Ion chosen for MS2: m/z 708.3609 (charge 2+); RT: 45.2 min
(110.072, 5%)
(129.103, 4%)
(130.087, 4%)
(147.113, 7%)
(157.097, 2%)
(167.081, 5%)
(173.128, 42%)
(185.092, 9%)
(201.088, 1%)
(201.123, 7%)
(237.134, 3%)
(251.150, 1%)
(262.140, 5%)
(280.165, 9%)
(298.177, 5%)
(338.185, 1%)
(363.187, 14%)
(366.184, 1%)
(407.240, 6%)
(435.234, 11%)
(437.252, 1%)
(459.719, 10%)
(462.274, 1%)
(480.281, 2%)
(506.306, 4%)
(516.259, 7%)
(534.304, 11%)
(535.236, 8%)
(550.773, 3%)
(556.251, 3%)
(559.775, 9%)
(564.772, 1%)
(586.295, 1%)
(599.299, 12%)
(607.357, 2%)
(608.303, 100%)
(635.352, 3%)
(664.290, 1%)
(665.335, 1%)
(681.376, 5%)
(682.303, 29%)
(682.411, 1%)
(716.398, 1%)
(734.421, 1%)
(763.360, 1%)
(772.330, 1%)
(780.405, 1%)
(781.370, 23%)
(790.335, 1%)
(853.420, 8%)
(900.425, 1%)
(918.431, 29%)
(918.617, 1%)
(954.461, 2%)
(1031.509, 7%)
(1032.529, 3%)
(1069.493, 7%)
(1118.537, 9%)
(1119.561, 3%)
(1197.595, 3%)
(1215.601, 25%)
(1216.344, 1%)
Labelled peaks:
110.07 H immonium
129.10 y1-H2O
130.09 y1-NH3
147.11 y1
157.10 PS-CO internal
167.08 PS-H2O internal
173.13 a2
185.09 PS internal
201.12 b2
237.13 HV internal
251.15 LH internal
262.14 y2
280.17 b3-H2O
298.18 b3
338.19 SLH internal
363.19 y3
435.23 PSLH internal
437.25 SLHV internal
459.72 y8^2+
480.28 b5-H2O
516.26 y9^2+
534.30 PSLHV internal
535.24 y5
550.77 y10-H2O^2+
559.78 y10^2+
599.30 y11-H2O^2+
607.36 a6
608.30 y11^2+
635.35 b6
664.29 y6-H2O
681.38 PSLHVF internal
682.30 y6
734.42 b7
763.36 y7-H2O
781.37 y7
900.43 y8-H2O
918.43 y8
1031.51 y9
1118.54 y10
1197.60 y11-H2O
1215.60 y11
Top hit: SLPSLHVFGDTDK, probability 0.99
Modifications: none
Formula: C63H98N16O21
Precursor mass error: -1.4 ppm
Bond coverage: 10 of 12
Species: Homo sapiens

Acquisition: Biological source: Homo sapiens. Fragmentation used: HCD.